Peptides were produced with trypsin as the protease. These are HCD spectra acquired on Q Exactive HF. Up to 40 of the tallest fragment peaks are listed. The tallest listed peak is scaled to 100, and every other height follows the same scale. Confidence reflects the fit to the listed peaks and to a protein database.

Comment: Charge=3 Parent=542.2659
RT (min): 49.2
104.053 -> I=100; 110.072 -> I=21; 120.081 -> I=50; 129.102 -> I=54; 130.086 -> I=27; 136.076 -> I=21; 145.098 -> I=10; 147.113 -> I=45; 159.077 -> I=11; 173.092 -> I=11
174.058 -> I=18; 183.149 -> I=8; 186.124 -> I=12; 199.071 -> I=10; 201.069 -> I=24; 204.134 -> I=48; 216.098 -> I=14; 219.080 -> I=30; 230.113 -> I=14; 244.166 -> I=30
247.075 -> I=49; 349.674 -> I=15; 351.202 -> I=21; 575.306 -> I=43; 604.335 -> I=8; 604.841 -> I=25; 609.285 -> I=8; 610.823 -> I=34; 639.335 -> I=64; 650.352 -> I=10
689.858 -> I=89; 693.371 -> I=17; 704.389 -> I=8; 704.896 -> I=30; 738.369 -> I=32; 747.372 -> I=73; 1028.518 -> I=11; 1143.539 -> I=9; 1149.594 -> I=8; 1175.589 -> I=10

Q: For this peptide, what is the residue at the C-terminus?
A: That is lysine (K).

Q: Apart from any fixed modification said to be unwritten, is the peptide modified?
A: No, there is none to report.

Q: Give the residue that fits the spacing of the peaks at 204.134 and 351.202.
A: They sit 147.068 apart, and that matches phenylalanine (F) (residue mass 147.068).

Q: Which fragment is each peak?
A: 147.113 (y1 +K); 204.134 (y2 +G); 351.202 (y3 +F); 1149.594 (y12); 575.306 (y12^2); 610.823 (y13^2 +A); 639.335 (y14^2 +G); 689.858 (y15^2 +T); 747.372 (y16^2 +D); 247.075 (b2 +MD); 129.102 (y1-18); 130.086 (y1-17); 186.124 (y2-18); 738.369 (y16-18^2); 219.080 (a2); 159.077 (internal-TG); 216.098 (internal-AGS); 230.113 (internal-TGA); 104.053 (imm. M); 120.081 (imm. F)

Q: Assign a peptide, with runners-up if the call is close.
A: {"MDTGAGSIREAGGAFGK": 0.99}

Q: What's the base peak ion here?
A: m/z 104.053: imm. M, the immonium ion of methionine.

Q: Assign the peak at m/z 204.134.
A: m/z 204.134 is due to y2, that is, the last 2 residues (GK), charge 1+.